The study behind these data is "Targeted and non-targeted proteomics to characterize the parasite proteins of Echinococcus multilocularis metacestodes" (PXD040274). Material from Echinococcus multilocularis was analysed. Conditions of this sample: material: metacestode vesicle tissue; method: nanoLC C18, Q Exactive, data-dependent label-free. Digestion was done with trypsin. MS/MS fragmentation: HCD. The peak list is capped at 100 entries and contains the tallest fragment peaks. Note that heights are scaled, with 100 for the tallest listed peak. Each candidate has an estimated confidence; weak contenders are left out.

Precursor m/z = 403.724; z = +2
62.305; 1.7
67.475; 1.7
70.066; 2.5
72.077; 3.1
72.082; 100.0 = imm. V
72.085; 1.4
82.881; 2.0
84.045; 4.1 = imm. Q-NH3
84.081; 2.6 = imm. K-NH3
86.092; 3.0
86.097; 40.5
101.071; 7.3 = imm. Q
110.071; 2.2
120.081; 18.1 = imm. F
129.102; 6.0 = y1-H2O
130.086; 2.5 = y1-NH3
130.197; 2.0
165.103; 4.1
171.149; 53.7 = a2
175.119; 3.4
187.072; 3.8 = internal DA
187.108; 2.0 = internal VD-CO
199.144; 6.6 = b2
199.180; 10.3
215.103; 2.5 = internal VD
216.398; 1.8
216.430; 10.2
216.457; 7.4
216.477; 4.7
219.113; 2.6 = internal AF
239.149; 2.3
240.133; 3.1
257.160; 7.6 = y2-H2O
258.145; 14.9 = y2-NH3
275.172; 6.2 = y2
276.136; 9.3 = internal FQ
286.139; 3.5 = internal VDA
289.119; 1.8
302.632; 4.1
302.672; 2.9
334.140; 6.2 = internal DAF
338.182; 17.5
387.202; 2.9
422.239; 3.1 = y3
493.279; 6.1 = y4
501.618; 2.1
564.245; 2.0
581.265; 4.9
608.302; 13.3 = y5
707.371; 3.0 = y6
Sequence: VVDAFQK (prob. 99%)
Explained intensity: 66%
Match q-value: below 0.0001
Observed mass: 805.433 Da
Order taken from the database: Q6-K7